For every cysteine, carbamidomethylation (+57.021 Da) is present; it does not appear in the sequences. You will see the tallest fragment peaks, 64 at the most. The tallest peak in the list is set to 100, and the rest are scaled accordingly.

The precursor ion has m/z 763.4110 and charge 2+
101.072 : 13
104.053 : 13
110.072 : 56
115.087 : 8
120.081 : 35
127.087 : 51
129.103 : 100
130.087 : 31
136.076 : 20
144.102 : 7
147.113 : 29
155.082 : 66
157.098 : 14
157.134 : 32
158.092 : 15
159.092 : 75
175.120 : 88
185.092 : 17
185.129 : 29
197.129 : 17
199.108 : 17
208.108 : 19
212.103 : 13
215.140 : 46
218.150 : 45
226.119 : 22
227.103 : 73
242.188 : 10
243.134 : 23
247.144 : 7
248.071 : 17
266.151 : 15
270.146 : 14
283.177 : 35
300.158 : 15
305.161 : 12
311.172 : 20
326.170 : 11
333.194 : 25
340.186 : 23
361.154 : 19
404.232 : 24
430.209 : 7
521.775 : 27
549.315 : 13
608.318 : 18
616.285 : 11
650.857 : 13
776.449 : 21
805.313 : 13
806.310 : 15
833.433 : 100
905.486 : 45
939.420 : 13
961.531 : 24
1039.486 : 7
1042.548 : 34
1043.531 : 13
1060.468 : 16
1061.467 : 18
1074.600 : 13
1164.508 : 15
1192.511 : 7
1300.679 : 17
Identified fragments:
y1 +R	175.120
y4 +QVF	549.315
y6 +NI	776.449
y7 +E	905.486
y8 +H	1042.548
y8++	521.775
b2 +AL	185.129
b6++	311.172
y1-NH3	158.092
y2-NH3	305.161
y3-NH3	404.232
a2	157.134
int LEG	300.158
imm. Q	101.072
imm. H	110.072
imm. F	120.081
Plausible peptides:
#1 ALEGLHENIQVFR, probability 0.99
Formula: C68H108N20O20; Calculated monoisotopic mass: 1524.8049 Da; Protein match: Phospholipase (NCU06342, Q7S9W4); Taxon: Neurospora crassa; Measured neutral mass: 1524.807 Da; Residues whose order the peaks leave open: A1-L2, E3-L5, N8-I9, Q10-F12

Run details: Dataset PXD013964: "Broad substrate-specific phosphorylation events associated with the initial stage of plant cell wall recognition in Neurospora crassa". Source species: Neurospora crassa. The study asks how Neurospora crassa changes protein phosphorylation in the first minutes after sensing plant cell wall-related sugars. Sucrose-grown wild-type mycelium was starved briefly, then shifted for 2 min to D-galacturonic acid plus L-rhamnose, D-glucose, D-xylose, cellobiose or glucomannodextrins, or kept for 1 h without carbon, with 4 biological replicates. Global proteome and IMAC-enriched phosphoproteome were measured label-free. Recorded for this sample: strain: FGSC 2489; genotype: wild type; medium: Vogel's salts, pre-grown on 2% sucrose; treatment: cellobiose; dose: 0.5%; time: 2 minute. The sample was digested using trypsin. Tandem mass spectra were obtained on Q Exactive.